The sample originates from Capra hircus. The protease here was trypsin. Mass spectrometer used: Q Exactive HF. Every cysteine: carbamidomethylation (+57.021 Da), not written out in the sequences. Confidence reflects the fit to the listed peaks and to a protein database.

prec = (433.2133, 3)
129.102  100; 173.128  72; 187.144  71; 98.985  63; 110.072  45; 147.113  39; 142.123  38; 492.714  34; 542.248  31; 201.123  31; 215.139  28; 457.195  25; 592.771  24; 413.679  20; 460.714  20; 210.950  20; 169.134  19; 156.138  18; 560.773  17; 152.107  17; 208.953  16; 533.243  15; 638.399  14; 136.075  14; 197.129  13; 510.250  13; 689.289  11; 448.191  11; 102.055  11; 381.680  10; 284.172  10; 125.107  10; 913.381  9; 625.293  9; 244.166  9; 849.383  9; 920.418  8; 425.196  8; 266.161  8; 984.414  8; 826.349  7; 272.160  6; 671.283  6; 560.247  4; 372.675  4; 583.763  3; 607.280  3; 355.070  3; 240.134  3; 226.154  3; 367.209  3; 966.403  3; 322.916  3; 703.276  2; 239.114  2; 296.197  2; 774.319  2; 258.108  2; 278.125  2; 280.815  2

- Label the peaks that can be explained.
  102.055 [immonium E]; 110.072 [immonium H]; 129.102 [y1-H2O]; 147.113 [y1]; 173.128 [internal TV-CO]; 187.144 [a2]; 197.129 [b2-H2O]; 201.123 [internal TV]; 215.139 [b2]; 266.161 [y2-H2O]; 272.160 [internal TVA]; 284.172 [y2]; 296.197 [b3-H2O]; 367.209 [y3-CH4SO]; 381.680 [y6-CH4SO++]; 413.679 [y6++]; 425.196 [y7-CH4SO++]; 448.191 [y7-H2O++]; 457.195 [y7++]; 460.714 [y8-CH4SO++]; 492.714 [y8++]; 510.250 [y9-CH4SO++]; 533.243 [y9-H2O++]; 542.248 [y9++]; 560.247 [y4]; 560.773 [y10-CH4SO++]; 583.763 [y10-H2O++]; 592.771 [y10++]; 625.293 [y5-CH4SO]; 671.283 [y5-H2O]; 689.289 [y5]; 826.349 [y6]; 849.383 [y7-CH4SO]; 913.381 [y7]; 920.418 [y8-CH4SO]; 966.403 [y8-H2O]; 984.414 [y8]

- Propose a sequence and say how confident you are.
  1. LTVASHEEM[Oxidation]HK: very strong

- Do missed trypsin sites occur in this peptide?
  The peptide contains none.

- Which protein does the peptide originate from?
  Protein S100-A9 (A0A8C2R3X8), residues 86 to 96 (not unique: other genes encoding it, 1).

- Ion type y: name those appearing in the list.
  y1, y2, y4, y5, y6, y7, y8, y9 and y10.

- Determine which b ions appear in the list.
  b2.